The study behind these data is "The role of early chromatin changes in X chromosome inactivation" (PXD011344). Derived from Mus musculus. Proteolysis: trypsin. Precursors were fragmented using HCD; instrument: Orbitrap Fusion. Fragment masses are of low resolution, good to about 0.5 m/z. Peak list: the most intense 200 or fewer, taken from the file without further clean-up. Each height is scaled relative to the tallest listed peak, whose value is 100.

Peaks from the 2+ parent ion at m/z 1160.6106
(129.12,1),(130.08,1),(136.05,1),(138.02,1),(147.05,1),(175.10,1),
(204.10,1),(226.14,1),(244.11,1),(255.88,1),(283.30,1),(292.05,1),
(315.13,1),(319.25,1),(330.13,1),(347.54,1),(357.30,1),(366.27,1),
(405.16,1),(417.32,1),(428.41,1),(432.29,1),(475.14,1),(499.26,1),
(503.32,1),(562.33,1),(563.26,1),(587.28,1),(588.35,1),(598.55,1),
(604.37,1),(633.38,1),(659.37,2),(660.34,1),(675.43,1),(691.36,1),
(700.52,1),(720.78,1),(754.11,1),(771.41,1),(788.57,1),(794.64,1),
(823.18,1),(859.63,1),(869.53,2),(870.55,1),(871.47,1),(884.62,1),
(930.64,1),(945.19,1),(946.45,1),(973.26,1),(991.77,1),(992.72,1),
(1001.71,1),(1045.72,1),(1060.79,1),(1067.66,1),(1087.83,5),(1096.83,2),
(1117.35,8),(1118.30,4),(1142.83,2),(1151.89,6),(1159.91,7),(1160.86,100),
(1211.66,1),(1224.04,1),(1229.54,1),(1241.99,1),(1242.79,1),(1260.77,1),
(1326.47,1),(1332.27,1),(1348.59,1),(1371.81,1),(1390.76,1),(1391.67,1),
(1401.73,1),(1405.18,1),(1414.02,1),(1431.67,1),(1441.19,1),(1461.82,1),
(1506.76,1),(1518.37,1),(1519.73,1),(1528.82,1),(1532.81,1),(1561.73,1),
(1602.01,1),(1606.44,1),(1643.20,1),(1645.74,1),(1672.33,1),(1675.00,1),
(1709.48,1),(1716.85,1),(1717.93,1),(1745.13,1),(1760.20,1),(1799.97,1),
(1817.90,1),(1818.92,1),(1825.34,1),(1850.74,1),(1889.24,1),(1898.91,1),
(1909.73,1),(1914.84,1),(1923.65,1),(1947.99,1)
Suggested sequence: LREYEAALNSKDAALATALGDK (confident)
Mods: none | Formula: C100H166N28O35 | Calculated monoisotopic mass: 2319.2070 Da | Explained intensity: 16% | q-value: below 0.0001 | From protein: Lamin-B1 (Lmnb1, P14733) | Position in protein: 136-157 | Measured neutral mass: 2319.207 Da | Order taken from the database: L1-Y4, A6-L8, S10-K11, G20-D21
Assigned peaks:
precursor-H2O++: 1151.89
b(21)++: 1087.83
y(10): 930.64
b(9): 1060.79
b(19)++: 1001.71
y(13)-H2O: 1242.79
b(12): 1390.76
y(11): 1045.72
y(6): 604.37
y(3): 319.25
y(5): 503.32
b(18)++: 945.19
y(7): 675.43
b(8): 946.45
y(1)-H2O: 129.12
y(8): 788.57
y(13): 1260.77
y(4): 432.29
y(9): 859.63
b(5): 691.36
y(1): 147.05
b(4): 562.33
imm. Y: 136.05
b(12) M+1: 1391.67
b(13): 1461.82
b(17)-H2O: 1799.97